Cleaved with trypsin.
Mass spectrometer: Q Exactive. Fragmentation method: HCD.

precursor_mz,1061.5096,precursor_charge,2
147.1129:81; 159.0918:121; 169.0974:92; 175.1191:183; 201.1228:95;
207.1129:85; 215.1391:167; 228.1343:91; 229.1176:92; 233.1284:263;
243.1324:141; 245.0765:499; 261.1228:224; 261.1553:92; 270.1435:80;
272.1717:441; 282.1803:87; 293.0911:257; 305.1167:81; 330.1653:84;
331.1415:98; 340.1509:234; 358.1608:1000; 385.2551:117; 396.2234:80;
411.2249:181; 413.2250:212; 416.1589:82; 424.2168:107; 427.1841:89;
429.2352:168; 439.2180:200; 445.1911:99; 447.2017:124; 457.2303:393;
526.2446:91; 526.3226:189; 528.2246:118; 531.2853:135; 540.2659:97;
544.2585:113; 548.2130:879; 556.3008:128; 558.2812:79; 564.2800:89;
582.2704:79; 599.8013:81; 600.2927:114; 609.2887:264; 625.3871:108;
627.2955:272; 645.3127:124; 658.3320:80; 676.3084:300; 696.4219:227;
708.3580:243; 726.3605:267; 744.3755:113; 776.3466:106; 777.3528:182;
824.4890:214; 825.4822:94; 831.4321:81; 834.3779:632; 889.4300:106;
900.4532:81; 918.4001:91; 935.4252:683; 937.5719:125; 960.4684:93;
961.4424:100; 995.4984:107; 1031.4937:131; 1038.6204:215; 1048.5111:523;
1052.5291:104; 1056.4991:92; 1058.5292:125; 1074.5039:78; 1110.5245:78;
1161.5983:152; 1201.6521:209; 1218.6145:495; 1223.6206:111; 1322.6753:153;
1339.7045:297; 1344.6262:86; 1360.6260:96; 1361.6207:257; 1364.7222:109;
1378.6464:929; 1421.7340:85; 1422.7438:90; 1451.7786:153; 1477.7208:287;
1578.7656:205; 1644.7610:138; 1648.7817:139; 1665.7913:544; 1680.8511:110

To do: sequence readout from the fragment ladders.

Precursor m/z = 1061.5096, charge = 2+, neutral mass = 2121.005 Da.

Series: y; read from: C-terminus; start: water plus a proton (19.018):
y2 293.0911: +274.0733 = a gap that fits C(+57.02) + N (order open)
y(n) 548.2130: +255.1219 = a gap (residues unknown)
y(n) 676.3084: +128.0954 = K
y(n) 777.3528: +101.0444 = T
y(n) 834.3779: +57.0251 = G
y(n) 935.4252: +101.0473 = T
y(n) 1048.5111: +113.0859 = L/I
y(n) 1161.5983: +113.0872 = L/I
y(n) 1218.6145: +57.0162 = G
y(n) 1378.6464: +160.0319 = C(+57.02)
y(n) 1477.7208: +99.0744 = V
y(n) 1578.7656: +101.0448 = T
y(n) 1665.7913: +87.0257 = S
Difference between MH+ and the last y ion: 456.22 = a gap (residues unknown)

Series: b; read from: N-terminus; start: a proton (1.007):
b2 245.0765: +244.0692 = a gap that fits D + E, or M(+15.99) + P (order open)
b3 358.1608: +113.0843 = L/I
b4 457.2303: +99.0695 = V
b5 544.2585: +87.0282 = S
b6 645.3127: +101.0542 = T
b7 744.3755: +99.0628 = V
b(n) 1074.5039: +330.1284 = a gap (residues unknown)

Reading, N- to C-terminus: <gap 244.0692>LVSTVC(+57.02)GLLTGTK<gap 255.1219><gap 274.0733> (unresolved stretches are given as masses). Leu and Ile weigh the same, so both are written L.

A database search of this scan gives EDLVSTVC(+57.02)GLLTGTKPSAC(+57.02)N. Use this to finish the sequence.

ED accounts for the 244.0692 gap (calc. 244.070).
PSA accounts for the 255.1219 gap (calc. 255.122).
C(+57.02)N accounts for the 274.0733 gap (calc. 274.074).
The peptide's calculated mass is 2121.008 Da.

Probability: 0.99
Annotation: y2 (293.0911) | y5 (548.2130) | y6 (676.3084) | y7 (777.3528) | y8 (834.3779) | y9 (935.4252) | y10 (1048.5111) | y11 (1161.5983) | y12 (1218.6145) | y13 (1378.6464) | y14 (1477.7208) | y15 (1578.7656) | y16 (1665.7913) | b2 (245.0765) | b3 (358.1608) | b4 (457.2303) | b5 (544.2585) | b6 (645.3127) | b7 (744.3755) | b10 (1074.5039) | y9-NH3 (918.4001) | y10-NH3 (1031.4937) | y13-H2O (1360.6260) | y13-NH3 (1361.6207) | y16-NH3 (1648.7817) | b3-H2O (340.1509) | b4-H2O (439.2180) | b5-H2O (526.2446) | b6-H2O (627.2955) | b7-H2O (726.3605) | b10-H2O (1056.4991) | a3 (330.1653) | a4 (429.2352) | TV internal (201.1228) | LT internal (215.1391) | DL internal (229.1176) | C(+57.02)GL internal (331.1415) | PSAC(+57.02) internal (416.1589)